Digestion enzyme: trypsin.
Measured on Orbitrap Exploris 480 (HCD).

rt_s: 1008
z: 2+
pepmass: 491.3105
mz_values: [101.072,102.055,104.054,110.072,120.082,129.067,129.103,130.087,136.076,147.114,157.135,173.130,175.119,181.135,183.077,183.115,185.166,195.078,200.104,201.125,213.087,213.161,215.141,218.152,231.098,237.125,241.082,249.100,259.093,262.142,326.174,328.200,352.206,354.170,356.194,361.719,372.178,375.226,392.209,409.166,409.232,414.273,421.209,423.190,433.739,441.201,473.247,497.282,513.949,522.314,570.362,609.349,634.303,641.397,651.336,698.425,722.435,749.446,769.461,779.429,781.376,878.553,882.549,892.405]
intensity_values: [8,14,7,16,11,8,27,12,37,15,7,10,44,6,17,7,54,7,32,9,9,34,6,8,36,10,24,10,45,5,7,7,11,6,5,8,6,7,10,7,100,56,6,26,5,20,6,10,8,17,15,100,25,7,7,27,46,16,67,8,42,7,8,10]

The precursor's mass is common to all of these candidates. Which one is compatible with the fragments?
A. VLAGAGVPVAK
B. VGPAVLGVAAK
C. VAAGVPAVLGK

Option A.

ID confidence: almost certain
Ion assignments:
y_1-H2O	129.10
y_1-NH3	130.09
y_1	147.11
a_2	185.17
int. AGA	200.10
y_2-NH3	201.13
b_2	213.16
y_2	218.15
y_4	414.27
y_6	570.36
y_7	641.40
y_8	698.43
y_9	769.46
y_10	882.55